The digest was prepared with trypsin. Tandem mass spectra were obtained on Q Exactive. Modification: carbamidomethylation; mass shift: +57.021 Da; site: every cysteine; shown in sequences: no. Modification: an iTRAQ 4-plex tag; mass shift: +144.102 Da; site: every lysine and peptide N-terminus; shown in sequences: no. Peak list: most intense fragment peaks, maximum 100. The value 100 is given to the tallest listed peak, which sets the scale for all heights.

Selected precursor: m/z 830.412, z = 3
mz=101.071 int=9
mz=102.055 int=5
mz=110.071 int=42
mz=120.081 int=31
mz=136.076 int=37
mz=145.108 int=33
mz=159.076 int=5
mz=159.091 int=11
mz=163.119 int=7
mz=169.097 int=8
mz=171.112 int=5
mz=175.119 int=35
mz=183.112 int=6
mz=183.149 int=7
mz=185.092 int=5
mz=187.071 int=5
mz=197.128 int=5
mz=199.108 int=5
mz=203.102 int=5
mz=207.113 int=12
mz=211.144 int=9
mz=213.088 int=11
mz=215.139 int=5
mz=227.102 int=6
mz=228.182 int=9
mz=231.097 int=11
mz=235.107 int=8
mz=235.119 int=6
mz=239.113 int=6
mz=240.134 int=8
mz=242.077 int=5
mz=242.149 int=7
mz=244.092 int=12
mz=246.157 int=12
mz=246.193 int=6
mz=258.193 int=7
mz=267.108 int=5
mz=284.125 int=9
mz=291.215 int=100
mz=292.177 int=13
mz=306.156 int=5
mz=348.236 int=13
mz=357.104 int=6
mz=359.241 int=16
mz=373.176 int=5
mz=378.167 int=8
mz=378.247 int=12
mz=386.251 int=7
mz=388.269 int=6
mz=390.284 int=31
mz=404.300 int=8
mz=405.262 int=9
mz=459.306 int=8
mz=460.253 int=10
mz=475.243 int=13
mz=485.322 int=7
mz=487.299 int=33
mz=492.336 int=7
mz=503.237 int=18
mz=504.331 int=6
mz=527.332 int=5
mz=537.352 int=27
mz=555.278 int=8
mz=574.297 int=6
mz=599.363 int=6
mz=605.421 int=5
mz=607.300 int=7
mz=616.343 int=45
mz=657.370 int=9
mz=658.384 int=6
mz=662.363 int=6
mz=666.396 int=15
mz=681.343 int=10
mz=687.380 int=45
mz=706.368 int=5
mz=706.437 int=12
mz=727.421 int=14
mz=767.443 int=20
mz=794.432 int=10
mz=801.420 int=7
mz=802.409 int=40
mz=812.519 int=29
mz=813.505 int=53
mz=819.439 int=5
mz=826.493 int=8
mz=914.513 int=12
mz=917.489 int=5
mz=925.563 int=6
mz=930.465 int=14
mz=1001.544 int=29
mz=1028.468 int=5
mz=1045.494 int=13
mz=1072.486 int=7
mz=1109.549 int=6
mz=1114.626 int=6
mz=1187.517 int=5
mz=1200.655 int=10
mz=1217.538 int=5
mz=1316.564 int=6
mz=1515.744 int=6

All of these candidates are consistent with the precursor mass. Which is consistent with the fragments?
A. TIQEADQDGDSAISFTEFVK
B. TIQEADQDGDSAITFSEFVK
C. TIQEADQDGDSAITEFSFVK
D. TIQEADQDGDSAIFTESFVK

Best fit: A

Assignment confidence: 0.99
Ions assigned:
| m/z | ion |
|---|---|
| 101.071 | Imm-Q |
| 102.055 | Imm-E |
| 120.081 | Imm-F |
| 145.108 | cleaved tag |
| 246.157 | b1 |
| 291.215 | y1 |
| 359.241 | b2 |
| 378.167 | internal FTE |
| 390.284 | y2 |
| 459.306 | a3 |
| 487.299 | b3 |
| 537.352 | y3 |
| 616.343 | b4 |
| 666.396 | y4 |
| 687.380 | b5 |
| 767.443 | y5 |
| 802.409 | b6 |
| 914.513 | y6 |
| 930.465 | b7 |
| 1001.544 | y7 |
| 1028.468 | b8-NH3 |
| 1045.494 | b8 |
| 1114.626 | y8 |
| 1217.538 | b10 |